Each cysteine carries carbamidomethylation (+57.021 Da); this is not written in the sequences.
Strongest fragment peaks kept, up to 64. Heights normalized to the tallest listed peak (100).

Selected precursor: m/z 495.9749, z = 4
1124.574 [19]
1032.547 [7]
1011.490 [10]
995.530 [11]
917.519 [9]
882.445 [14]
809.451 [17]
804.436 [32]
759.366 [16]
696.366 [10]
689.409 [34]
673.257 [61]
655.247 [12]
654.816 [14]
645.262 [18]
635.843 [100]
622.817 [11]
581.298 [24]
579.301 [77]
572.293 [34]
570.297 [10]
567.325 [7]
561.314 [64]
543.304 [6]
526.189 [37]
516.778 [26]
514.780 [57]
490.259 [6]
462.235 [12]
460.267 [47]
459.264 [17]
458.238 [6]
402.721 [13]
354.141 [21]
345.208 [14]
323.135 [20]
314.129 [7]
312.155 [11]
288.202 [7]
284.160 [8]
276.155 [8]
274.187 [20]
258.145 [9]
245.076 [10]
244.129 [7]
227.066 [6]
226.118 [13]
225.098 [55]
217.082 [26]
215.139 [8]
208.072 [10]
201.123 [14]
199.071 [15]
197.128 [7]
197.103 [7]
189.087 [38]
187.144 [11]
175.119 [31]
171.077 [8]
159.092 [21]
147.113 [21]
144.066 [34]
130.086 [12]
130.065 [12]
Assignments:
175.119 → y1 +R
274.187 → y2 +V
460.267 → y3 +W
561.314 → y4 +T
689.409 → y5 +K
345.208 → y5^2+
804.436 → y6 +D
402.721 → y6^2+
917.519 → y7 +L
459.264 → y7^2+
1032.547 → y8 +D
516.778 → y8^2+
581.298 → y9^2+ +E
654.816 → y10^2+ +M(ox)
225.098 → b2 +SH
354.141 → b3 +E
526.189 → b5 +N(deam)G
673.257 → b6 +F
543.304 → y4-H2O
572.293 → y9-H2O^2+
622.817 → y10-CH4SO^2+
655.247 → b6-H2O
197.103 → a2
645.262 → a6
217.082 → internal-EN(deam)-CO
227.066 → internal-EN(deam)-H2O
244.129 → internal-DK
245.076 → internal-EN(deam)
159.092 → imm W
Peptide matches:
1. SHEN(deam)GFM(ox)EDLDKTWVR - 0.95
Mods: deamidation on N4 and oxidation on M7; Chemical formula: C85H125N23O30S; Mass error: +1.1 ppm; Explained intensity: 51%; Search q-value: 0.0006; Source protein: Glutamate receptor ionotropic, NMDA 1 (Grin1, P35438); Species: Mus musculus; Measured neutral mass: 1979.870 Da; Residues whose order the peaks leave open: S1-H2, N4-G5

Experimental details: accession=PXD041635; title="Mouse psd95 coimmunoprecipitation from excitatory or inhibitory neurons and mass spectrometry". Species sampled: Mus musculus. Experimental condition: genotype: PSD95-GFP knock-in, Cre in CaMKII excitatory neurons; neuron type: excitatory; extract: GFP nanobody pull-down of PSD95 complexes. Cleavage enzyme: trypsin. Measured on LTQ (HCD).